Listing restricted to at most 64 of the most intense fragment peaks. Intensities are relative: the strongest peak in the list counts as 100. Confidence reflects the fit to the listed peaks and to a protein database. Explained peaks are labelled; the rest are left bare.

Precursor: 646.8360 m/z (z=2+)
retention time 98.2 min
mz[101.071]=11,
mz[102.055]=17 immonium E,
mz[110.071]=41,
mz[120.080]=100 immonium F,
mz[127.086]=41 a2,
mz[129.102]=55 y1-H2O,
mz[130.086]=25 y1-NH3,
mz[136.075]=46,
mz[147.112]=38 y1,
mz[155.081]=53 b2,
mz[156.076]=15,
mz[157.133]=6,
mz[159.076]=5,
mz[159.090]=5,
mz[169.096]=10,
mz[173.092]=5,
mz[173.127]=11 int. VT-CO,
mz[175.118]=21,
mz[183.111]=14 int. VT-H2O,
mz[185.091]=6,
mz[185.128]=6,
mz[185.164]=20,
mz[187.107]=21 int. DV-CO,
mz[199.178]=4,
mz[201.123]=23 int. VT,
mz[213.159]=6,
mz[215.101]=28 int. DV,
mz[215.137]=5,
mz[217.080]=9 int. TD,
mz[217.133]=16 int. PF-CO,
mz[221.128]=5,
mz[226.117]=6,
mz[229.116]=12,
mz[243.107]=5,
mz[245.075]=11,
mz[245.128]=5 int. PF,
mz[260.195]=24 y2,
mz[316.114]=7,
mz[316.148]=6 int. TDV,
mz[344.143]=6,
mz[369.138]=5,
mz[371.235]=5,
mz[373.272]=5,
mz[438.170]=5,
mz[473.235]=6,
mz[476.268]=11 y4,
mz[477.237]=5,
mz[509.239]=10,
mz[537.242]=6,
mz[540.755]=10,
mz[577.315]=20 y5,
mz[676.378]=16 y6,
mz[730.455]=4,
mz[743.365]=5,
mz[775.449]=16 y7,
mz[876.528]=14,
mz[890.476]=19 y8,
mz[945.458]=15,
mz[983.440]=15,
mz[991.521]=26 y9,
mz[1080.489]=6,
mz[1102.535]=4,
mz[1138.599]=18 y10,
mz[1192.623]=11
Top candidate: GPFTDVVTSELK, 90%
Modified residues: none | Formula: C58H93N13O20 | Monoisotopic mass: 1291.6660 Da | Error: -6.6 ppm | Matched intensity: 61% | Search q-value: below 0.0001 | Species: Mytilus edulis | Observed mass: 1291.657 Da | Order not shown by the fragments: G1-P2, S9-E10

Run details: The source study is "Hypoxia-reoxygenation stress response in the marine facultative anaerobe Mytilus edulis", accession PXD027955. Origin (species): Mytilus edulis. Recorded for this sample: material: digestive gland mitochondria; extract: phosphoprotein enrichment; treatment: normoxic control. Peptides were generated by digestion with trypsin. Note that the instrument was Q Exactive.